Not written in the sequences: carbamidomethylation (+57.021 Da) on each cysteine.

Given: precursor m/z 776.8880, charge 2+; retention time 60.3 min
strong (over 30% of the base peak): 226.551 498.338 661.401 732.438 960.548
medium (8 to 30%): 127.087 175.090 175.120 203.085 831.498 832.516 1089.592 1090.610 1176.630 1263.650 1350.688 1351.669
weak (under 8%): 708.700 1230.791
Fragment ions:
m/z 175.09: a2
m/z 175.12: y1
m/z 203.09: b2
m/z 498.34: y4
m/z 661.40: y5
m/z 732.44: y6
m/z 831.50: y7
m/z 960.55: y8
m/z 1089.59: y9
m/z 1176.63: y10
m/z 1263.65: y11
m/z 1350.69: y12
Candidate: AMSSSEEVAYPILR
Confidence: 99%
Modifications: none | Molecular formula: C67H109N17O23S | Mass error: +0.7 ppm | Explained intensity: 65% | Bond coverage: 10 of 13 | Stretches of unproven order: A1-M2, P11-L13

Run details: Derived from Fomitopsis pinicola. Peptides were produced with trypsin as the protease. These spectra were measured on Orbitrap Exploris 480.